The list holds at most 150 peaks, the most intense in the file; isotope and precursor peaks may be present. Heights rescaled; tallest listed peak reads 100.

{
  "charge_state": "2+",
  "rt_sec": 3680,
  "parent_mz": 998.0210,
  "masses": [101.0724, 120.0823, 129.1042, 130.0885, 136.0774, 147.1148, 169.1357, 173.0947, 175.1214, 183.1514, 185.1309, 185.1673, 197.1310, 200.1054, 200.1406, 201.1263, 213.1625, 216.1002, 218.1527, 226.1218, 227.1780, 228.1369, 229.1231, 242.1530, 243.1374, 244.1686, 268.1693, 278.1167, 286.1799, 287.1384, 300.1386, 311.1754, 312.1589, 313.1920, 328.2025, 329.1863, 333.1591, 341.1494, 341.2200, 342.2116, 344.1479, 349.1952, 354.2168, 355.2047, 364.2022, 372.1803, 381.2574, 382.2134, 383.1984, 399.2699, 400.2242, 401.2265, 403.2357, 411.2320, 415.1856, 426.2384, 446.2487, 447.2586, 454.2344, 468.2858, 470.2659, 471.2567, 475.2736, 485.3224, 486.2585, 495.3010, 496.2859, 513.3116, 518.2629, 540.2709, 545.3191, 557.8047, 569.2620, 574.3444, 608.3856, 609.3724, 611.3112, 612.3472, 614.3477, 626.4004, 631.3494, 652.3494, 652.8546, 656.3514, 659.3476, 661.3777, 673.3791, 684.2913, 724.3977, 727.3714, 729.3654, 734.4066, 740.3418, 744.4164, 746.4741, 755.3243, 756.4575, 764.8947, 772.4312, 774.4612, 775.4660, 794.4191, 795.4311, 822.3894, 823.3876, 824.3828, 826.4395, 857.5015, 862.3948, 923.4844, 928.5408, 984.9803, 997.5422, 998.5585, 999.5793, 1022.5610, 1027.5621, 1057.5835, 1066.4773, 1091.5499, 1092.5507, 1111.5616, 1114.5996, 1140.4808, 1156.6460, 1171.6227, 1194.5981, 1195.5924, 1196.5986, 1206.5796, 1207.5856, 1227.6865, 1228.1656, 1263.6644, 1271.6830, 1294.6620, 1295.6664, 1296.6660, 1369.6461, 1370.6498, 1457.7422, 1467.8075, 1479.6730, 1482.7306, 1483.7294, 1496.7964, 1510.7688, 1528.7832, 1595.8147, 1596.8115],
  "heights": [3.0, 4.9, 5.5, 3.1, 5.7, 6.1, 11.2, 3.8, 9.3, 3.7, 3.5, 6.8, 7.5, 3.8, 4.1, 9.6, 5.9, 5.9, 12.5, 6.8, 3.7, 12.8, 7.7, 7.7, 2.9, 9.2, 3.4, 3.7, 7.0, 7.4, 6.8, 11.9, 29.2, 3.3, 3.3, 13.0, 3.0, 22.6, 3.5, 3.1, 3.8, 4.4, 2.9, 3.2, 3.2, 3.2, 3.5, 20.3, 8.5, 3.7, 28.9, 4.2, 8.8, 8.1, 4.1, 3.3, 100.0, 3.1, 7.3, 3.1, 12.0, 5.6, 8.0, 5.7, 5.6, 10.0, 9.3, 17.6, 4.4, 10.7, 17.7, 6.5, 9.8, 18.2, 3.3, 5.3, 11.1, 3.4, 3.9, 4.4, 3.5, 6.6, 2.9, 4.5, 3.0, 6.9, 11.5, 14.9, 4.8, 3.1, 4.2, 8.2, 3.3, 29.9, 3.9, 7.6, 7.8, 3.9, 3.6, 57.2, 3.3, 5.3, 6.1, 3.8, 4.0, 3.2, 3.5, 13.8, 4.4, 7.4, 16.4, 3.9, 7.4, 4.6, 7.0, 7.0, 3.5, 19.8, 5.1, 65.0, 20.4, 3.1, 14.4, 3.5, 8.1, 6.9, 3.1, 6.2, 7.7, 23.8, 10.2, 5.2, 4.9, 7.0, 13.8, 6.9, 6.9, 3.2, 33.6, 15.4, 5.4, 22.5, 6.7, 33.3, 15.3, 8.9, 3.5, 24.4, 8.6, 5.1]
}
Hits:
1. LNTAILYDPAEYIDLDR - 0.99
Modifications: none; Mass error: +13.9 ppm; Bonds covered: 12 of 16; Neutral mass: 1994.027 Da; Residues whose order the peaks leave open: L1-N2, P9-E11, L15-D16
Peak labels:
mz,ion
175.1214,y1
403.2357,y3
518.2629,y4
631.3494,y5
794.4191,y6
1091.5499,y9
1206.5796,y10
1369.6461,y11
1482.7306,y12
1595.8147,y13
228.1369,b2
329.1863,b3
400.2242,b4
513.3116,b5
626.4004,b6
311.1754,b3-18
312.1589,b3-17
382.2134,b4-18
383.1984,b4-17
495.3010,b5-18
496.2859,b5-17
608.3856,b6-18
609.3724,b6-17
772.4312,b7-17
200.1406,a2
268.1693,int(TAI-18)
286.1799,int(TAI)
287.1384,int(NTA)
344.1479,int(DLD)
136.0774,imm Y
401.2265,b4 iso1
1092.5507,y9 iso1
1207.5856,y10 iso1
1370.6498,y11 iso1
1483.7294,y12 iso1
1596.8115,y13 iso1

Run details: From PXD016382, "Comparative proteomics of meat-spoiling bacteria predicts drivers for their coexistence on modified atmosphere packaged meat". Conditions of this sample: material: bacterial cells; medium: meat simulation medium; time: exponential growth phase. For digestion, trypsin was used. Instrument: Q Exactive HF-X; fragmentation: HCD.